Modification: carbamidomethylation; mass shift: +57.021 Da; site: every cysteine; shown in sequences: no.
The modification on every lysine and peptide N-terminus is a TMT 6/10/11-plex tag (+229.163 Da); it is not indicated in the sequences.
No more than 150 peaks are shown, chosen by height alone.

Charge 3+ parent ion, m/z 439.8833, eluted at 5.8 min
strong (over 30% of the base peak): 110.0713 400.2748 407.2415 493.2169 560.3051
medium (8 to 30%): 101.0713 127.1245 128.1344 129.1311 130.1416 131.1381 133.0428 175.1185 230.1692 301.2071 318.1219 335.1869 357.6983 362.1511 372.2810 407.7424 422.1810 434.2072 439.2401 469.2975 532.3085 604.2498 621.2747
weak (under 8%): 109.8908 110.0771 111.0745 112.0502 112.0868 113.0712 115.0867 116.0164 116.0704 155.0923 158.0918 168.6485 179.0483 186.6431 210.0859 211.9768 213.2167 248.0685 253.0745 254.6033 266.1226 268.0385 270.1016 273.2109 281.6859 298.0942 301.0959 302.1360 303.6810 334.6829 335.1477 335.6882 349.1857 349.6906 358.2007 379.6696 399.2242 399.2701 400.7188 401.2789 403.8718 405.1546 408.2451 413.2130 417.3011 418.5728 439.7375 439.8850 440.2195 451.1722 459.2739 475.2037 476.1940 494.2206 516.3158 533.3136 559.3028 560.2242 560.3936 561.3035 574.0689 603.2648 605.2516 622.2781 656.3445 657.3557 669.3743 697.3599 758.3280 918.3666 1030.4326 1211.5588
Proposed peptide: AVCHQASCR
Probability correct: 99%
Theoretical neutral mass: 1316.6281 Da | Precursor error: +0.0 ppm | Bonds covered: 8 of 8 | Observed mass: 1316.628 Da | Order not shown by the fragments: none
What each peak is: H immonium 110.0713 | b3 560.3051 | y4 493.2169 | b2 400.2748 | y5 621.2747 | b1 301.2071 | y1 175.1185 | C(cam) immonium 133.0428 | y5-NH3 604.2498 | a3 532.3085 | reporter ion 131.1381 | y3 422.1810 | reporter ion 128.1344 | reporter ion 129.1311 | Q immonium 101.0713 | reporter ion 127.1245 | tag ion 230.1692 | reporter ion 130.1416 | y2-NH3 318.1219 | a2 372.2810 | parent-NH3^3 434.2072 | b4 697.3599 | b5^2 413.2130 | b3 13C 561.3035 | y1-NH3 158.0918 | b4^2 349.1857 | y4 13C 494.2206 | y6 758.3280 | y5-H2O^2 302.1360 | y5-H2O 603.2648 | y3-NH3 405.1546 | a1 273.2109 | a3 13C 533.3136 | R-NH3 immonium 112.0868 | y2 335.1477 | y6^2 379.6696 | y5-NH3 13C 605.2516 | y5 13C 622.2781 | y4-NH3 476.1940 | H immonium 13C 111.0745 | internal CH-CO 270.1016 | parent^3 439.8850 | y7-NH3^2 451.1722 | y7 918.3666 | b2 13C 401.2789 | internal SC 248.0685 | y4-H2O 475.2037 | internal HQ 266.1226 | internal CH 298.0942 | b4^2 13C 349.6906

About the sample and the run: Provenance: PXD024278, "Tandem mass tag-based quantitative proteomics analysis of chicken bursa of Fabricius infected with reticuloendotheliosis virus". The material is from Gallus gallus. The sample: strain: specific-pathogen-free chicken; material: bursa of Fabricius; fraction: 8. The peptides come from proteins digested with trypsin. These are HCD spectra acquired on Q Exactive Plus.